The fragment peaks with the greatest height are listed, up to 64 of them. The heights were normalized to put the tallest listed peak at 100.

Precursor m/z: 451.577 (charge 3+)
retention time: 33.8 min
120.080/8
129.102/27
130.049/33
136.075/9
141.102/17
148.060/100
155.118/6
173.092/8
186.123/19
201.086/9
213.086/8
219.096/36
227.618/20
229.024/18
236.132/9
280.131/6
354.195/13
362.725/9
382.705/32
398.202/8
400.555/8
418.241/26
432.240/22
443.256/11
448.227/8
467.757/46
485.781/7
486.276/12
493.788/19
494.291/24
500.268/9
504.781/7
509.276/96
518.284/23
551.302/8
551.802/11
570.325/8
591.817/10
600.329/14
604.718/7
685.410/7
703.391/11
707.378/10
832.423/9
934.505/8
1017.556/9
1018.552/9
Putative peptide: K(+57.02)EGVVHGVATVAE (35%); or (+57.02)-KEGVVHGVATVAE (25%); or KE(+57.02)GVVHGVATVAE (20%)
Measured neutral mass: 1351.709 Da
Fragment assignments (first sequence):
y1 148.06
b10-H2O^2+ 509.28
b9^2+ 467.76
y2 219.10
y1-H2O 130.05
b7^2+ 382.71
b10^2+ 518.28
b8^2+ 432.24
b4-NH3^2+ 227.62
b6^2+ 354.20
b6 707.38
b10-H2O isotope 1018.55
b10-H2O 1017.56
y2-H2O 201.09
b4^2+ 236.13
int(AT) 173.09
b9 934.51
b5 570.33

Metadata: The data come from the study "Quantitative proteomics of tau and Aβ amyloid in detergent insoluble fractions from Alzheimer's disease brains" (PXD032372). The analysed material came from Homo sapiens. Sample conditions: material: frontal cortex; clinical group: Alzheimer's disease. Digestion was done with Lys-N. The peptide ions were fragmented by HCD; the mass spectrometer was Orbitrap Eclipse.